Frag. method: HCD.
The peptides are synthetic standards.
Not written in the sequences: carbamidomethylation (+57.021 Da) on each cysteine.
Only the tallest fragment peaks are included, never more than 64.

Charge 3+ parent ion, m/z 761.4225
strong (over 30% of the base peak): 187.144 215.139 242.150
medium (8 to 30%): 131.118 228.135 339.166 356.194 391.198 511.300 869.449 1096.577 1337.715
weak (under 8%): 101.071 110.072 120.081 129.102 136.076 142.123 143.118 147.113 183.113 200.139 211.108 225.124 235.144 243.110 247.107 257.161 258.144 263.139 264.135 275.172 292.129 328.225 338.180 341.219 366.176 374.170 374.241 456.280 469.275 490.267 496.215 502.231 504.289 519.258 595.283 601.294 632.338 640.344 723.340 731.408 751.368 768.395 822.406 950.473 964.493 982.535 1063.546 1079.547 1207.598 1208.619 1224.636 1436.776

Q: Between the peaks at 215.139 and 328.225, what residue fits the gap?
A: The two peaks differ by 113.086; this matches leucine or isoleucine (L/I), residue mass 113.084.

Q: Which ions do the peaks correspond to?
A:
* 147.113 = y1 +K
* 275.172 = y2 +Q
* 374.241 = y3 +V
* 511.300 = y4 +H
* 640.344 = y5 +E
* 768.395 = y6 +Q
* 869.449 = y7 +T
* 982.535 = y8 +L
* 1096.577 = y9 +N
* 1224.636 = y10 +Q
* 1337.715 = y11 +L
* 1436.776 = y12 +V
* 215.139 = b2 +TI
* 328.225 = b3 +L
* 456.280 = b4 +Q
* 129.102 = y1-H2O
* 257.161 = y2-H2O
* 258.144 = y2-NH3
* 751.368 = y6-NH3
* 1079.547 = y9-NH3
* 1207.598 = y10-NH3
* 187.144 = a2
* 200.139 = int QV-CO
* 228.135 = int QV
* 235.144 = int YV-CO
* 242.150 = int LQ
* 243.110 = int QN
* 263.139 = int YV
* 264.135 = int QY-CO
* 292.129 = int QY
* 341.219 = int LQV
* 356.194 = int QVQ
* 366.176 = int EHV
* 391.198 = int VQY
* 469.275 = int LQVQ
* 490.267 = int VQYV
* 496.215 = int TQEH
* 519.258 = int QVQY
* 101.071 = imm(Q)
* 110.072 = imm(H)
* 136.076 = imm(Y)

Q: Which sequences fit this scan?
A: TILQVQYVLQNLTQEHVQK
Match probability: 99%

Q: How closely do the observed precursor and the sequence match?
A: With a calculated m/z of 761.4216, the error comes to +1.2 ppm.

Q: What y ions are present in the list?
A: y1, y2, y3, y4, y5, y6, y7, y8, y9, y10, y11 and y12.

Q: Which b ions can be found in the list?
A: b2, b3 and b4.